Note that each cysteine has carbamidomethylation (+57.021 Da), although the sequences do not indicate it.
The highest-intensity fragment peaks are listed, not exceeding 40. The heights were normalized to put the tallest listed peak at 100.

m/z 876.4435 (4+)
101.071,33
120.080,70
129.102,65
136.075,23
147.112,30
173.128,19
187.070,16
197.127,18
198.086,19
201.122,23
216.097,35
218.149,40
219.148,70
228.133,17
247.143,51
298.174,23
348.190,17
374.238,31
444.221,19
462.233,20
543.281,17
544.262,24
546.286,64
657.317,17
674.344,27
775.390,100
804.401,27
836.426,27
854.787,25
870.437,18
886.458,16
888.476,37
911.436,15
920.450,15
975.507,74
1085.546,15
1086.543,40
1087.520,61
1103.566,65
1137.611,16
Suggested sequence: FVTNPDGSPAYRVPVAVQGEDTVQSLTQGDGVAK (0.90)
Mods: none | Molecular formula: C152H240N42O53 | Calculated monoisotopic mass: 3501.7376 Da | Error: +2.1 ppm | Cleavages seen: 13 of 33 | Measured neutral mass: 3501.745 Da
Marked peaks: imm. Q (101.071) | imm. F (120.080) | y1-H2O (129.102) | imm. Y (136.075) | y1 (147.112) | GE internal (187.070) | VP internal (197.127) | TN-H2O internal (198.086) | y2-NH3 (201.122) | TN internal (216.097) | y2 (218.149) | a2 (219.148) | VQ internal (228.133) | b2 (247.143) | b3 (348.190) | y4 (374.238) | b4-H2O (444.221) | b4 (462.233) | y11-H2O++ (543.281) | y6 (546.286) | y7-NH3 (657.317) | y7 (674.344) | y8 (775.390) | b16++ (836.426) | y9 (888.476) | y10 (975.507) | y11-H2O (1085.546) | y11-NH3 (1086.543) | y11 (1103.566)

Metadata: Material from Homo sapiens was analysed. The sample: material: ejaculated spermatozoa. Tandem mass spectra were obtained by HCD.